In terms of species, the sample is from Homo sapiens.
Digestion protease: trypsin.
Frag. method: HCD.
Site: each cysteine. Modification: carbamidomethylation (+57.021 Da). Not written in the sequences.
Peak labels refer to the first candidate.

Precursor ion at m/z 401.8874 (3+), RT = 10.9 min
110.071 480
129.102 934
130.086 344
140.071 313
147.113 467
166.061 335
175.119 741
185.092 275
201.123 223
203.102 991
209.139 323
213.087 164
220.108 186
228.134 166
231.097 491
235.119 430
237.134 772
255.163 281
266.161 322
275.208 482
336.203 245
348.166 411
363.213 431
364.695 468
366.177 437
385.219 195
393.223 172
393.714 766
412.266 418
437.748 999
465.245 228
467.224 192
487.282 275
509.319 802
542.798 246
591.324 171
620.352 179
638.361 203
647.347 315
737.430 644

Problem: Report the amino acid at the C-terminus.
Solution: Residue: lysine (K).

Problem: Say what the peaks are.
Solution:
  110.071 imm. H
  129.102 y1-18
  130.086 y1-17
  147.113 y1
  203.102 a2
  209.139 internal VH-28
  213.087 b2-18
  231.097 b2
  235.119 internal PH
  237.134 internal VH
  255.163 y4^2+
  266.161 internal HK
  275.208 y2
  336.203 internal VHV
  348.166 internal EVH-18
  363.213 internal PHK
  366.177 internal EVH
  412.266 y3
  437.748 y7^2+
  465.245 internal EVHV
  467.224 b4
  487.282 y8^2+
  509.319 y4
  542.798 y9-18^2+
  620.352 y5-18
  638.361 y5
  737.430 y6

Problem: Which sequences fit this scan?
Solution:
* TEVHVEPHKK - confident

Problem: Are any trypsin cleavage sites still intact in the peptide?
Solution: Cleavage did not occur after K9; the total is 1.

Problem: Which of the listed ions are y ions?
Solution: y1, y2, y3, y4, y5, y6, y7 and y8.

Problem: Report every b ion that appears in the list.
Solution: b2 and b4.

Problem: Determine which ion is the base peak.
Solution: It is y7^2+ at m/z 437.748: the last 7 residues (HVEPHKK), charge 2+.